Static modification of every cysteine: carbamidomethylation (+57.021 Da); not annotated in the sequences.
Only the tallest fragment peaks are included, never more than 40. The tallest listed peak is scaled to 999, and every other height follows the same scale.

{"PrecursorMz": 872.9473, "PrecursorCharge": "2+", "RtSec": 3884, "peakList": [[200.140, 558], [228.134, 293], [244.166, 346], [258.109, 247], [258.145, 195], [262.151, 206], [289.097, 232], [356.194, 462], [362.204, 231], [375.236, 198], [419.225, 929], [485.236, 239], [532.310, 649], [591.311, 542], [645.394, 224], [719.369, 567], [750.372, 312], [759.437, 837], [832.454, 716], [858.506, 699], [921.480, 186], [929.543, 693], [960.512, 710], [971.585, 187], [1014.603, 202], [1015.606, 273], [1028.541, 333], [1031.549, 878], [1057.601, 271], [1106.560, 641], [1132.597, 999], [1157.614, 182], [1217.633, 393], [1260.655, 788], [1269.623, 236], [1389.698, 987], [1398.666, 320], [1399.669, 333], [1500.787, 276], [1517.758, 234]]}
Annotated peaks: 262.15 -> y2, 375.24 -> y3, 591.31 -> y5, 719.37 -> y6, 832.45 -> y7, 960.51 -> y8, 1031.55 -> y9, 1132.60 -> y10, 1260.66 -> y11, 1389.70 -> y12, 1517.76 -> y13, 228.13 -> b2, 356.19 -> b3, 485.24 -> b4, 750.37 -> y13-H2O++, 200.14 -> a2, 258.11 -> QE internal
Rank 1: NLQEQTAQLQSELSR (99%)
Mods: none
Chemical formula: C71H121N23O28
Calculated mass: 1743.8751 Da
Share of listed intensity explained: 50%
Precursor neutral mass: 1743.880 Da

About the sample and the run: Taxon: Cricetulus griseus. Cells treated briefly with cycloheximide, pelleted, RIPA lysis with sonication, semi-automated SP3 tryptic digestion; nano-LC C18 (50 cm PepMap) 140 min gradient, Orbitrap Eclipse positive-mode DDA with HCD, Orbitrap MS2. Sample conditions: strain: CHO-K1GS (non-antibody producing); material: cell pellet; medium: CD FortiCHO with 4 mM L-glutamine; treatment: cycloheximide before harvest; dose: 100 µg/ml for 5 min; time: 96 h (exponential phase). The protein sample was treated with trypsin for digestion. For these measurements the instrument was Orbitrap Eclipse and fragmentation was done by HCD.